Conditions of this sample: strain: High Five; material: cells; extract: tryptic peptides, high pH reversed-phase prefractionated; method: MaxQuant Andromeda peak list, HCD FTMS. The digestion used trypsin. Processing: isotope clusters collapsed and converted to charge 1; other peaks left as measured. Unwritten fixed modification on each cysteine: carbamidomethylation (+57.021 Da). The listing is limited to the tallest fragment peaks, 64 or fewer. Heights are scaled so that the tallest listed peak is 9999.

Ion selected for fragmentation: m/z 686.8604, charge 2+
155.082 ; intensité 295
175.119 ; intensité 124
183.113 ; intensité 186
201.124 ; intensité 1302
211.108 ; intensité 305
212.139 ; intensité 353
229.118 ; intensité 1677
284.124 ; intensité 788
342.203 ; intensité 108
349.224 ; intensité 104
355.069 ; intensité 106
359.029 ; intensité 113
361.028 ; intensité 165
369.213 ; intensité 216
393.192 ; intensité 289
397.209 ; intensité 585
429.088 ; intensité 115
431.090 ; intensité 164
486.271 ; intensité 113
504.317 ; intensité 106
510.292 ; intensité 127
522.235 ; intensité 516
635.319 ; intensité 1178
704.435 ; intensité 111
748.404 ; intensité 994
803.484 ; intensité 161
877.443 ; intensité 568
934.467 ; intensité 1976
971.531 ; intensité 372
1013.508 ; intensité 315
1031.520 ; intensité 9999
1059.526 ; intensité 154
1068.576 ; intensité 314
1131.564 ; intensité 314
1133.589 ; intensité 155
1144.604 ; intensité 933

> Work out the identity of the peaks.
int PG: 155.082
y1+: 175.119
a2+: 201.124
b2-H2O+: 211.108
b2+: 229.118
int PGE: 284.124
b3+: 342.203
y3+: 393.192
int LPGE: 397.209
int PGEII: 510.292
y4+: 522.235
y5+: 635.319
y6+: 748.404
y7+: 877.443
y8+: 934.467
y9-H2O+: 1013.508
y9+: 1031.520
y10+: 1144.604

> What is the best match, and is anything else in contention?
EVLPGEIIEMSR
P(correct): 99%